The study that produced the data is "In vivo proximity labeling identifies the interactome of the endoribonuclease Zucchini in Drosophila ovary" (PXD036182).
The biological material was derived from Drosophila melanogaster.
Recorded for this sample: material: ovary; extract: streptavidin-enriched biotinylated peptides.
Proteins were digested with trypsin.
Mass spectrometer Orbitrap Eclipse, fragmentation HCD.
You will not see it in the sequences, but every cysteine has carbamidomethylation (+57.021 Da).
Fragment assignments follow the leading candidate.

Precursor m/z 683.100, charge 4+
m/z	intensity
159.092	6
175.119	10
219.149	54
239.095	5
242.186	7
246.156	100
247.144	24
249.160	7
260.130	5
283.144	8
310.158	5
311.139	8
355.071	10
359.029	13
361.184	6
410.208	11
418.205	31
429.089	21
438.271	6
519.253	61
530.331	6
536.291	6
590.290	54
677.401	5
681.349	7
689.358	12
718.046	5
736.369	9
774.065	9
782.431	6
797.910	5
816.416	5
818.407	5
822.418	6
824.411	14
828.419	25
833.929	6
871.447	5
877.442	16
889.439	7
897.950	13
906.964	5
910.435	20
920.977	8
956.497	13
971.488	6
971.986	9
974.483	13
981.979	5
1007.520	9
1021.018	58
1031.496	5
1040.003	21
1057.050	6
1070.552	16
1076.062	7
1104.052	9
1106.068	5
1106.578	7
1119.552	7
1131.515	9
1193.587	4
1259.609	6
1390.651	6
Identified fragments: y1 +R 175.119, y2 +A 246.156, y3 +D 361.184, y4 +G 418.205, y5 +T 519.253, y5²⁺ 260.130, y6 +A 590.290, y7 +V 689.358, y8 +E 818.407, y9 +A 889.439, y14²⁺ 824.411, y16²⁺ +GD 910.435, y17²⁺ +K 974.483, y18²⁺ +M 1040.003, y19²⁺ +K 1104.052, y19³⁺ 736.369, y20³⁺ +L 774.065, y21³⁺ +Y 828.419, y22³⁺ +F 877.442, b2 +VF 247.144, b3 +Y 410.208, b6 +LKM 782.431, b14²⁺ 920.977, b15²⁺ +A 956.497, b16²⁺ +E 1021.018, b17²⁺ +V 1070.552, b18²⁺ +A 1106.068, y18-NH3²⁺ 1031.496, a2 219.149, int LK 242.186, int FY-CO 283.144, int FY 311.139, int YLKM 536.291, b18²⁺ M+1 1106.578
What it could be:
#1 VFYLKMKGDYYRYLAEVATGDAR: confident, 99%
Formula: C126H189N31O35S
Monoisotopic mass: 2728.3683 Da
Backbone bonds with an ion: 17 of 22
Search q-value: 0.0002
Protein: 14-3-3 protein zeta (14-3-3zeta, P29310)
Protein's organism: Drosophila melanogaster
Precursor neutral mass: 2728.371 Da
Order taken from the database: G8-D9, Y10-L14